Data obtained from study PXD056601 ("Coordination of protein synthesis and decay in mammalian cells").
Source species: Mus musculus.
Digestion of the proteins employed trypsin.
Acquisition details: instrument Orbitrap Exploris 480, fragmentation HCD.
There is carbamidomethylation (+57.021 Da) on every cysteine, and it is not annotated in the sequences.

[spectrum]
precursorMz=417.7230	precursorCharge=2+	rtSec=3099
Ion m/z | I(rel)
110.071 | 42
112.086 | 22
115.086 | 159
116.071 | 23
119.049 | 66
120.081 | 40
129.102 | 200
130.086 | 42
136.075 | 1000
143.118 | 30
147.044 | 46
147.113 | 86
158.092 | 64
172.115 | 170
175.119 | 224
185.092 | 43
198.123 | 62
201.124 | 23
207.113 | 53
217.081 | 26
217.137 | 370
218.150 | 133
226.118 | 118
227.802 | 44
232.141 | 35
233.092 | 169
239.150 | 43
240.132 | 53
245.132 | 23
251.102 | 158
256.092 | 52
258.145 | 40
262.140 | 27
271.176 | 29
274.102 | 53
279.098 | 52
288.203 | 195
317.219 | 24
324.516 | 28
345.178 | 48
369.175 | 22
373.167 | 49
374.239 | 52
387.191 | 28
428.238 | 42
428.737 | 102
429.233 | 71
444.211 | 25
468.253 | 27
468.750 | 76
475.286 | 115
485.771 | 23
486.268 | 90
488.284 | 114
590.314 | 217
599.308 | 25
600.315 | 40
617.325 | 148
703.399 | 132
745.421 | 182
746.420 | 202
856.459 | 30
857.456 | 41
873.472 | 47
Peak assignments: 129.102 y1-H2O, 130.086 y1-NH3, 147.113 y1, 201.124 y2-NH3, 217.137 a2, 218.150 y2, 245.132 b2, 256.092 internal DTG-H2O, 258.145 internal TGV, 274.102 internal DTG, 317.219 y3, 374.239 y4, 475.286 y5, 590.314 y6, 703.399 y7
Likeliest peptide: MLDTGVAK
Confidence: confident, 99%
Explained intensity: 26% | Backbone bonds with an ion: 7 of 7 | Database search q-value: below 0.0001 | Measured neutral mass: 833.431 Da
Looks chimeric with: YDPQKEAELR (3+, m/z 416.88): 175.119 y1, 279.098 b2, 288.203 y2, 488.284 y4, 617.325 y5, 745.421 y6, 873.472 y7